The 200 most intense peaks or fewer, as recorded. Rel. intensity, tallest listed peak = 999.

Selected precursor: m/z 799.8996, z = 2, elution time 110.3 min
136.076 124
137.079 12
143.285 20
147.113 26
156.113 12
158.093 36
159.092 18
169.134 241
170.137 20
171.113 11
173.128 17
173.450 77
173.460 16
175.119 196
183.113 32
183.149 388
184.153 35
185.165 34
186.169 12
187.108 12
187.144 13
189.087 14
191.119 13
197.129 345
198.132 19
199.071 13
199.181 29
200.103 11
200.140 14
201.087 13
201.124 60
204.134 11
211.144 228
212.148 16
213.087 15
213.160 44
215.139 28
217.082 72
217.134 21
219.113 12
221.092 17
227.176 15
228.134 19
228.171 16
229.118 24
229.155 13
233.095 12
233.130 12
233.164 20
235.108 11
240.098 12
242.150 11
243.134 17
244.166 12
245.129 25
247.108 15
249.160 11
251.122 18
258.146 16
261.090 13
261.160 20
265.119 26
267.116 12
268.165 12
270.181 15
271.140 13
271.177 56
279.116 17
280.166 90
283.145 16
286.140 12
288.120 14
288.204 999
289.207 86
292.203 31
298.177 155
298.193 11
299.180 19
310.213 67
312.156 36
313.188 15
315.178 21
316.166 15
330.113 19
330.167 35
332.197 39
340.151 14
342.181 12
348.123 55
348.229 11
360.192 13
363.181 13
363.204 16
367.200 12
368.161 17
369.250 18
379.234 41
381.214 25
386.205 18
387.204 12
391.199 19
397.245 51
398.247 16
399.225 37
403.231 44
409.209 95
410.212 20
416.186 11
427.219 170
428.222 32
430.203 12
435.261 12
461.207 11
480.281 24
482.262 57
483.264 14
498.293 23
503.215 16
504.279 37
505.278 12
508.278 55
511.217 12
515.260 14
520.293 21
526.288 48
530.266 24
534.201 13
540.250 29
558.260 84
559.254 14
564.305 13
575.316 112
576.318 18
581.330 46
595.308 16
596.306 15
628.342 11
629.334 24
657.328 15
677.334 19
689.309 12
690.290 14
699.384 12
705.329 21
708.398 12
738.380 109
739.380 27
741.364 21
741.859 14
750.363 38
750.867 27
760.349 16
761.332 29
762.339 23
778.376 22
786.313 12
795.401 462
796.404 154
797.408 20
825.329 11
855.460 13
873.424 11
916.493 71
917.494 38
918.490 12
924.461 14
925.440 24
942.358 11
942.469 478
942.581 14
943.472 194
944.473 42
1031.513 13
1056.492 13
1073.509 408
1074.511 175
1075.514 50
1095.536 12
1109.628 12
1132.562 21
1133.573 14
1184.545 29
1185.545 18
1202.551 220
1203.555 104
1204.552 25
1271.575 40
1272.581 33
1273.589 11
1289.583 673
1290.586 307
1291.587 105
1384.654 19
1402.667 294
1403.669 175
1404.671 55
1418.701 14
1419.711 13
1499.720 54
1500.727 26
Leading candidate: VPLSEMFGYATDLR - near certain, 99%
Modifications: none | Elemental formula: C72H111N17O22S | Precursor mass error: +2.3 ppm | Matched intensity: 82% | Bonds covered: 13 of 13 | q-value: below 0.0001 | Protein: Elongation factor G (fusA, Q8R602) | Residues: 647-660 | Protein's organism: Fusobacterium nucleatum
Peaks accounted for: 288.204 [y2], 1289.583 [y11], 942.469 [y8], 795.401 [y7], 1073.509 [y9], 183.149 [int(PL-CO)], 197.129 [b2], 1290.586 [y11+i], 1402.667 [y12], 169.134 [a2], 211.144 [int(PL)], 1202.551 [y10], 175.119 [y1], 943.472 [y8+i], 1074.511 [y9+i], 1403.669 [y12+i], 427.219 [int(PLSE)], 298.177 [int(PLS)], 796.404 [y7+i], 136.076 [Y immonium], 575.316 [y5], 738.380 [y6], 1291.587 [y11+2i], 1203.555 [y10+i], 280.166 [int(PLS-H2O)], 289.207 [y2+i], 558.260 [int(PLSEM)], 217.082 [int(SE)], 310.213 [b3], 201.124 [int(LS)], 271.177 [y2-NH3], 348.123 [int(SEM)], 1404.671 [y12+2i], 508.278 [b5-H2O], 1499.720 [y13], 397.245 [b4], 1075.514 [y9+2i], 526.288 [b5], 403.231 [y3], 944.473 [y8+2i], 379.234 [b4-H2O], 1271.575 [y11-H2O], 750.363 [y13(2+)], 504.279 [y4], 312.156 [int(LSE-H2O)], 158.093 [y1-NH3], 184.153 [int(PL-CO)+i], 330.167 [int(LSE)], 1272.581 [y11-H2O+i], 428.222 [int(PLSE)+i], 183.113 [int(LS-H2O)], 292.203 [b3-H2O], 1184.545 [y10-H2O], 750.867 [y13(2+)+i], 739.380 [y6+i], 1500.727 [y13+i], 1204.552 [y10+2i], 629.334 [a6], 229.118 [int(DL)], 925.440 [y8-NH3], 498.293 [a5], 778.376 [y7-NH3], 705.329 [int(PLSEMF)], 741.364 [y13-H2O(2+)], 797.408 [y7+2i], 170.137 [a2+i], 198.132 [b2+i], 1384.654 [y12-H2O], 330.113 [int(SEM-H2O)], 299.180 [int(PLS)+i], 386.205 [y3-NH3], 251.122 [int(MF-CO)], 369.250 [a4], 576.318 [y5+i], 1185.545 [y10-H2O+i], 368.161 [int(FGY)], 173.128 [int(LS-CO)], 279.116 [int(MF)], 221.092 [int(GY)], 212.148 [int(PL)+i], 398.247 [b4+i], 657.328 [b6], 189.087 [int(SE-CO)], 741.859 [y13-H2O(2+)+i], 288.120 [int(ATD)], 924.461 [y8-H2O], 261.090 [int(EM)], 199.071 [int(SE-H2O)], 1056.492 [y9-NH3], 233.095 [int(EM-CO)], 505.278 [y4+i], 137.079 [Y immonium+i], 1273.589 [y11-H2O+2i], 235.108 [int(YA)], 461.207 [int(LSEM)]

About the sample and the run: The material is from Fusobacterium nucleatum subsp. nucleatum ATCC 23726. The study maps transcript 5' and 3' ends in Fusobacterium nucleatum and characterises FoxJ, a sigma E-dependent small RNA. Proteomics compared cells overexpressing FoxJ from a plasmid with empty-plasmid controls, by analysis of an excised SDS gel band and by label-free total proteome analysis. The sample: strain: ATCC 23726; material: cells; genome: NZ_CP028109.1. Digestion: trypsin. Fragmentation was carried out by HCD, with Orbitrap Fusion as the instrument.